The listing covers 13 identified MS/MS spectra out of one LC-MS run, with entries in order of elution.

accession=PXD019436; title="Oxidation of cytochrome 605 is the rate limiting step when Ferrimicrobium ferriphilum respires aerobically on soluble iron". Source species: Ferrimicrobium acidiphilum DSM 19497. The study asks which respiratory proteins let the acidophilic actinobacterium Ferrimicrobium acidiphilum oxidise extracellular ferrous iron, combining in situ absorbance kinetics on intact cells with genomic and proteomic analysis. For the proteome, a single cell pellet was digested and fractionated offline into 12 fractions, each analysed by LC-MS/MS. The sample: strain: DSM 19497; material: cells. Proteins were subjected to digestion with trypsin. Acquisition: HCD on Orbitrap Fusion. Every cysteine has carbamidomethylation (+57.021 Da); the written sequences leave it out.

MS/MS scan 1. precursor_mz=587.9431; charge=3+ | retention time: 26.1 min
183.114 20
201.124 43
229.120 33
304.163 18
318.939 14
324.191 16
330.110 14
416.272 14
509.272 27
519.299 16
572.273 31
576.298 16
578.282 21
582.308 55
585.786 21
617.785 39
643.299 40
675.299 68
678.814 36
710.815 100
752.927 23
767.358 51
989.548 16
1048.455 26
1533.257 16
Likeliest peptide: EVIADSVELM[+15.9949]M[+15.9949]HAER
Conf.: probable, 90%
Modified residues: oxidation on M10 and oxidation on M11 | Molecular formula: C72H120N20O27S2 | Calculated mass: 1760.8073 Da | Error: +0.1 ppm | Matched intensity: 63% | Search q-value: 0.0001 | Order not shown by the fragments: E1-V2, S6-V7, E8-A13, E14-R15
Ion assignments: 710.82 -> y12^2; 675.30 -> y11^2; 767.36 -> y13^2; 201.12 -> a2; 643.30 -> y11-64^2; 617.79 -> y10^2; 678.81 -> y12-64^2; 229.12 -> b2; 1048.46 -> y8; 585.79 -> y10-64^2; 304.16 -> y2; 324.19 -> b3-18

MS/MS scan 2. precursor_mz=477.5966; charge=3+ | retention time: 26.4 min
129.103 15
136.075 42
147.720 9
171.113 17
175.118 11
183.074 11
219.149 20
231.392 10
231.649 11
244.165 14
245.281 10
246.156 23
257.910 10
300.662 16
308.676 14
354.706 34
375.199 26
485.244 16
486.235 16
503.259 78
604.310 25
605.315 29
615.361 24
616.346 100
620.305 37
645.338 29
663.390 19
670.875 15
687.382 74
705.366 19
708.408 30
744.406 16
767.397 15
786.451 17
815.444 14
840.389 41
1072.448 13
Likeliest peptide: TKTWQVALQEAR
Conf.: secure, 99%
Modified residues: none | Molecular formula: C63H103N19O19 | Calculated mass: 1429.7678 Da | Error: +0.1 ppm | Matched intensity: 49% | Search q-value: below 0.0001 | Order not shown by the fragments: T1-Q5
Ion assignments: 616.35 -> y5; 503.26 -> y4; 687.38 -> y6; 645.34 -> b5; 375.20 -> y3; 246.16 -> y2; 786.45 -> y7; 171.11 -> int VA; 485.24 -> y4-18; 744.41 -> b6; 486.24 -> y4-17; 308.68 -> y5^2; 815.44 -> b7; 175.12 -> y1

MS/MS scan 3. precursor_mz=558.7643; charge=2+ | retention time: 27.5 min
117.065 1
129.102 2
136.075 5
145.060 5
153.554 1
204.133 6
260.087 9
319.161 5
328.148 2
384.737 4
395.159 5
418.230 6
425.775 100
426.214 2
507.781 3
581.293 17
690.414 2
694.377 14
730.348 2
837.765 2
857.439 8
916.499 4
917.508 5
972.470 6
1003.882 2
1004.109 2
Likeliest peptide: SGDYLYVDGK
Conf.: secure, 99%
Modified residues: none | Molecular formula: C50H73N11O18 | Calculated mass: 1115.5135 Da | Error: +0.5 ppm | Matched intensity: 39% | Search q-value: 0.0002 | Order not shown by the fragments: S1-G2, G9-K10
Ion assignments: 581.29 -> y5; 694.38 -> y6; 260.09 -> b3; 857.44 -> y7; 972.47 -> y8; 204.13 -> y2; 418.23 -> y4; 319.16 -> y3; 136.08 -> imm(Y); 145.06 -> b2; 129.10 -> y1-18; 117.07 -> a2

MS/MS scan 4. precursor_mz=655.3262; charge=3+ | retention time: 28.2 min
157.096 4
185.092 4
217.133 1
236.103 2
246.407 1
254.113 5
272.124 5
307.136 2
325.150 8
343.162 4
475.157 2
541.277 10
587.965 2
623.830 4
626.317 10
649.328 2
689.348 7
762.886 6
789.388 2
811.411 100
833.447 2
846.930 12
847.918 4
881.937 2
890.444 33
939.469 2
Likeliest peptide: SPSAPFMTSTLQQEAGRR
Conf.: probable, 90%
Modified residues: none | Molecular formula: C82H134N26O28S | Calculated mass: 1962.9582 Da | Error: -0.7 ppm | Matched intensity: 87% | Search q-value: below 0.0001 | Order not shown by the fragments: T8-R18
Ion assignments: 811.41 -> y14^2; 890.44 -> y16^2; 846.93 -> y15^2; 626.32 -> y17^3; 325.15 -> b4-18; 689.35 -> y12^2; 762.89 -> y13^2; 254.11 -> b3-18; 272.12 -> b3; 623.83 -> y11^2; 343.16 -> b4; 157.10 -> a2; 185.09 -> b2; 649.33 -> precursor-18^3; 881.94 -> y16-17^2

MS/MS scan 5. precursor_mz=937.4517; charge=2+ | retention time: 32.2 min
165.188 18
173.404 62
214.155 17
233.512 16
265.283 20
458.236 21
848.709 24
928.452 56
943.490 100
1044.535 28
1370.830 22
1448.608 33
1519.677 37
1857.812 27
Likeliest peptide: QLLADCETPDSGVLEAR
Conf.: probable, 90%
Modified residues: only the fixed ones | Molecular formula: C77H128N22O30S | Calculated mass: 1872.8887 Da | Error: +0.1 ppm | Matched intensity: 56% | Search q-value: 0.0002 | Order not shown by the fragments: Q1-L3, D5-E7, P9-R17
Ion assignments: 943.49 -> y9; 928.45 -> precursor-18^2; 1519.68 -> y14; 1448.61 -> y13; 1044.54 -> y10; 214.16 -> a2

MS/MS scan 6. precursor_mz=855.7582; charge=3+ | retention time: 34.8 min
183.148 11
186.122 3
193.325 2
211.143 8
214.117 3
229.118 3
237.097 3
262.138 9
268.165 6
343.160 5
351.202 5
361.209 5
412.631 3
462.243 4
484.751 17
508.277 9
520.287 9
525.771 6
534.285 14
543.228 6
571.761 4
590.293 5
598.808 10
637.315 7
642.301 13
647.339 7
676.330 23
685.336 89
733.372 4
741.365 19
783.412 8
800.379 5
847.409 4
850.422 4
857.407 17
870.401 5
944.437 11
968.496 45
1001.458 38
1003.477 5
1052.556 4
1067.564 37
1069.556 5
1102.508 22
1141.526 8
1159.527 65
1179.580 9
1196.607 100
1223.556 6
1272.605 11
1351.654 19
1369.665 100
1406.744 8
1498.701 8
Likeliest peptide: GQYGHVVINVEPLGTGSGYEFVDK
Conf.: secure, 99%
Modified residues: none | Molecular formula: C116H173N29O37 | Calculated mass: 2564.2547 Da | Error: -0.8 ppm | Matched intensity: 92% | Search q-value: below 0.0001 | Order not shown by the fragments: G1-H5, I8-N9, D23-K24
Ion assignments: 1196.61 -> b11; 1369.67 -> y13; 685.34 -> y13^2; 1159.53 -> y11; 968.50 -> b9; 1001.46 -> y9; 1067.56 -> b10; 676.33 -> y13-18^2; 1102.51 -> y10; 1351.65 -> y13-18; 741.37 -> b7; 484.75 -> b9^2; 857.41 -> y7; 534.29 -> b10^2; 642.30 -> b6; 1272.61 -> y12; 183.15 -> int PL-28; 944.44 -> y8; 598.81 -> b11^2; 262.14 -> y2; 508.28 -> y4; 1179.58 -> b11-17; 211.14 -> int PL; 1498.70 -> y14; 1406.74 -> b13; 1141.53 -> y11-18; 637.32 -> y5; 647.34 -> b12^2; 525.77 -> b10-17^2; 268.17 -> int PLG; 543.23 -> b5; 361.21 -> y3; 800.38 -> y6; 343.16 -> int NVE; 590.29 -> b11-17^2; 571.76 -> y11-17^2; 847.41 -> y16-18^2; 229.12 -> int VE; 214.12 -> int NV; 186.12 -> int NV-28

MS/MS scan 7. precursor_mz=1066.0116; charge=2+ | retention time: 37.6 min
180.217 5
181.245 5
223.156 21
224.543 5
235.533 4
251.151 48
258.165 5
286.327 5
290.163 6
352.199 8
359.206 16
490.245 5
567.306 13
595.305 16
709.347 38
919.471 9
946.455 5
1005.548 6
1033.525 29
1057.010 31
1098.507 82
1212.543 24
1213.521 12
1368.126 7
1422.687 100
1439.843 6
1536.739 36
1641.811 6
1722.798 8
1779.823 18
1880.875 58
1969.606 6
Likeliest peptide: HLTGWNPLNPYANYMPSR
Conf.: secure, 99%
Modified residues: none | Molecular formula: C97H139N27O26S | Calculated mass: 2130.0105 Da | Error: -0.9 ppm | Matched intensity: 88% | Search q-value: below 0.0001 | Order not shown by the fragments: H1-L2, P7-L8, P10-Y14, P16-R18
Ion assignments: 1422.69 -> y12; 1098.51 -> y9; 1880.88 -> y16; 251.15 -> b2; 709.35 -> b6; 1536.74 -> y13; 1057.01 -> precursor-18^2; 1033.53 -> b9; 1212.54 -> y10; 223.16 -> a2; 1779.82 -> y15; 359.21 -> y3; 595.31 -> b5; 567.31 -> a5; 919.47 -> b8; 1722.80 -> y14; 352.20 -> b3; 1641.81 -> b14; 490.25 -> y4

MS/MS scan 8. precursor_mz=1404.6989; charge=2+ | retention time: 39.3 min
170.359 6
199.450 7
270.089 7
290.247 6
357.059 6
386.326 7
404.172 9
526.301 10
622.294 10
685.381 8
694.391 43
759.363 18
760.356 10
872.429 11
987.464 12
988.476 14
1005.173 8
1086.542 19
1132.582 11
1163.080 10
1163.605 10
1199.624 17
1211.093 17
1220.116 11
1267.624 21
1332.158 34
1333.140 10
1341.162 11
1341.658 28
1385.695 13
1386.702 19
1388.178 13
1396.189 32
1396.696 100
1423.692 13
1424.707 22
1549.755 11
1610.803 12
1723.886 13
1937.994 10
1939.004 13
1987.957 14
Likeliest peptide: AAEVNHHLDVLWYQYFQPAHLEK
Conf.: probable, 90%
Modified residues: none | Molecular formula: C132H186N34O35 | Calculated mass: 2807.3820 Da | Error: +0.4 ppm | Matched intensity: 54% | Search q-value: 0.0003 | Order not shown by the fragments: A1-H6, Y13-Q14, Y15-Q17, P18-A19, H20-K23
Ion assignments: 1396.70 -> precursor-17^2 13C; 694.39 -> y6; 1396.19 -> precursor-17^2; 1424.71 -> y11 13C; 1086.54 -> b10; 1386.70 -> b12 13C; 759.36 -> b7; 1211.09 -> y19-17^2; 1199.62 -> b11; 1385.70 -> b12; 1423.69 -> y11; 987.46 -> b9; 872.43 -> b8; 1132.58 -> y9; 622.29 -> b6; 526.30 -> y4

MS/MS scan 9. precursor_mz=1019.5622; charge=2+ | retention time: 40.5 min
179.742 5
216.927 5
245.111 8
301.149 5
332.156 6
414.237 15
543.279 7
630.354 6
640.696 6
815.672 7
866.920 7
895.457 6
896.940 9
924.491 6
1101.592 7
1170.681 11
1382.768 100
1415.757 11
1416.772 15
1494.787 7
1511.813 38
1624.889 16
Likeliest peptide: ASAALIEPDGTAVIVGGDLLR
Conf.: probable, 90%
Modified residues: none | Molecular formula: C89H152N24O30 | Calculated mass: 2037.1106 Da | Error: -0.4 ppm | Matched intensity: 66% | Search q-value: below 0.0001 | Order not shown by the fragments: A1-A4, P8-D9, G10-V15, G16-R21
Ion assignments: 1382.77 -> y14; 1511.81 -> y15; 1624.89 -> y16; 414.24 -> b5; 1170.68 -> y12; 1494.79 -> y15-17; 630.35 -> y6; 301.15 -> b4

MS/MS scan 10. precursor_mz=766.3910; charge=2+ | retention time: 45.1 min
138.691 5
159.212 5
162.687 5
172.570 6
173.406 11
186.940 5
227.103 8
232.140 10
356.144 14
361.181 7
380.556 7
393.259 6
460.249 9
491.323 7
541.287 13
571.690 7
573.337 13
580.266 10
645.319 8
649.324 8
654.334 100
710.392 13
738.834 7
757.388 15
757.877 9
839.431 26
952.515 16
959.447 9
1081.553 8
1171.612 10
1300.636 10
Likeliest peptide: [-17.0265]-QIPEELEHLVEGR
Conf.: secure, 99%
Modified residues: cyclisation to pyroglutamate on the N-terminus | Molecular formula: C67H106N18O23 | Calculated mass: 1530.7678 Da | Error: -0.2 ppm | Matched intensity: 79% | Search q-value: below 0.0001 | Order not shown by the fragments: Q1-I2, P3-E4, G12-R13
Ion assignments: 654.33 -> y11^2; 839.43 -> y7; 952.52 -> y8; 757.39 -> precursor-18^2; 356.14 -> int PEE; 541.29 -> y9^2; 573.34 -> y5; 710.39 -> y6; 1171.61 -> b10; 580.27 -> b5; 1300.64 -> b11; 232.14 -> y2; 757.88 -> precursor-17^2; 460.25 -> y4; 959.45 -> b8; 227.10 -> int PE; 1081.55 -> y9; 645.32 -> y11-18^2; 361.18 -> y3

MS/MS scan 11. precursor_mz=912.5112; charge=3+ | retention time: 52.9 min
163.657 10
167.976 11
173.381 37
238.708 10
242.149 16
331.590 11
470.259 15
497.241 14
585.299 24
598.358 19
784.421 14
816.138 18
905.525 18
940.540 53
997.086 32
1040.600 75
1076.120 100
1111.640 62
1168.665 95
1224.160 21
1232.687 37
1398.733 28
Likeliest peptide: SALQNAASIAALLLTTEALVADKPEPK
Conf.: probable, 90%
Modified residues: none | Molecular formula: C121H207N31O40 | Calculated mass: 2734.5117 Da | Error: +0.0 ppm | Matched intensity: 84% | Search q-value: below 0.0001 | Order not shown by the fragments: S1-L3, A10-L14, T15-V20, A21-D22, P24-K27
Ion assignments: 1076.12 -> y21^2; 1168.67 -> y23^2; 1040.60 -> y20^2; 1111.64 -> y22^2; 940.54 -> y18^2; 1232.69 -> y24^2; 997.09 -> y19^2; 1398.73 -> y13; 585.30 -> b6; 1224.16 -> y24-17^2; 598.36 -> y5; 242.15 -> int LQ; 470.26 -> y4; 497.24 -> b5-17; 784.42 -> y7

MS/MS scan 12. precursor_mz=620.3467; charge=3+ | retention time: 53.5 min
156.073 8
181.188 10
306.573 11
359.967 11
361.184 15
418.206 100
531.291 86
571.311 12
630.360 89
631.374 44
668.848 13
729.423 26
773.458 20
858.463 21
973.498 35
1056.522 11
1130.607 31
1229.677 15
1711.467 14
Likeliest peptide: ISFLGIAALDEVVLGGER
Conf.: secure, 99%
Modified residues: none | Molecular formula: C84H139N21O26 | Calculated mass: 1858.0200 Da | Error: -0.9 ppm | Matched intensity: 84% | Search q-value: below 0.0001 | Order not shown by the fragments: I1-I6, G16-R18
Ion assignments: 418.21 -> y4; 630.36 -> y6; 531.29 -> y5; 631.37 -> b6; 973.50 -> y9; 1130.61 -> b11; 729.42 -> y7; 858.46 -> y8; 773.46 -> b8; 361.18 -> y3; 1229.68 -> b12

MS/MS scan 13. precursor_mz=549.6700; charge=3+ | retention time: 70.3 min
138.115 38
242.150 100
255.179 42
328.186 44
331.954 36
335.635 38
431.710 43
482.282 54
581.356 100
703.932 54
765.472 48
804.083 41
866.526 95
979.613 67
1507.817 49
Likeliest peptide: LQVLDVITAIVGLHR
Conf.: probable, 90%
Modified residues: none | Molecular formula: C75H131N21O20 | Calculated mass: 1645.9879 Da | Error: +0.1 ppm | Matched intensity: 60% | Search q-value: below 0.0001 | Order not shown by the fragments: L1-Q2, V3-V6, A9-I10, G12-R15
Ion assignments: 242.15 -> b2; 581.36 -> y5; 866.53 -> y8; 979.61 -> y9; 482.28 -> y4; 765.47 -> y7; 328.19 -> int VLD